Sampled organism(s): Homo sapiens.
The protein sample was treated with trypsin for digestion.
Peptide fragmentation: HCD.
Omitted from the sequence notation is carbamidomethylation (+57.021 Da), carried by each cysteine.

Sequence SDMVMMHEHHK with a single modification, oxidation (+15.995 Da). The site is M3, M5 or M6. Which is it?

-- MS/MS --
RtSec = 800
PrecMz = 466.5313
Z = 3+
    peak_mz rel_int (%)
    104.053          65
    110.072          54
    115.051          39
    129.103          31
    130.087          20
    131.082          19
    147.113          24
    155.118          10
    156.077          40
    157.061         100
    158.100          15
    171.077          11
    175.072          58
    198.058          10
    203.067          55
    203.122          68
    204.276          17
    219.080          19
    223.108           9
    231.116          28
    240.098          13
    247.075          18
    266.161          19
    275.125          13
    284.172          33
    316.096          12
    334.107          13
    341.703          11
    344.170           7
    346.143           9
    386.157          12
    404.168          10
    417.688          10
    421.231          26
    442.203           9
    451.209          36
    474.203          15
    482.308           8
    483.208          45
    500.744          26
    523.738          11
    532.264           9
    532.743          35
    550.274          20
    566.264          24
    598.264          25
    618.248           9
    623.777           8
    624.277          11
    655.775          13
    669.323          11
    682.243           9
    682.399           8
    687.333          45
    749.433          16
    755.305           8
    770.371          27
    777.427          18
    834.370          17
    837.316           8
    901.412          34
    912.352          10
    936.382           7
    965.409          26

The site is M6, that is, SDMVMM(ox)HEHHK. Agreement with y6++ at 417.688 and y6 at 834.370 is found for M6 but not for M5. For y7++ at 483.208, y8++ at 532.743 and y7 at 965.409, M6 gives a match and placement on M3 gives none.

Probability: 98%
Ions assigned:
* 203.122 = int(MV-CO)
* 104.053 = imm(M)
* 175.072 = a2
* 203.067 = b2
* 110.072 = imm(H)
* 687.333 = y5
* 483.208 = y7++
* 451.209 = y7-CH4SO++
* 532.743 = y8++
* 901.412 = y7-CH4SO
* 284.172 = y2
* 129.103 = y1-H2O
* 231.116 = int(MV)
* 770.371 = y6-CH4SO
* 965.409 = y7
* 500.744 = y8-CH4SO++
* 421.231 = y3
* 598.264 = y9++
* 566.264 = y9-CH4SO++
* 147.113 = y1
* 550.274 = y4
* 130.087 = y1-NH3
* 266.161 = y2-H2O
* 219.080 = int(DM-CO)
* 247.075 = int(DM)
* 834.370 = y6
* 474.203 = y7-H2O++
* 275.125 = int(HH)
* 334.107 = b3
* 655.775 = y10++
* 316.096 = b3-H2O
* 386.157 = int(HEH-H2O)
* 523.738 = y8-H2O++
* 624.277 = y10-CH4SO++ isotope
* 669.323 = y5-H2O
* 404.168 = int(HEH)
* 417.688 = y6++
* 532.264 = y4-H2O
* 346.143 = int(DMV)
* 623.777 = y10-CH4SO++
* 344.170 = y5++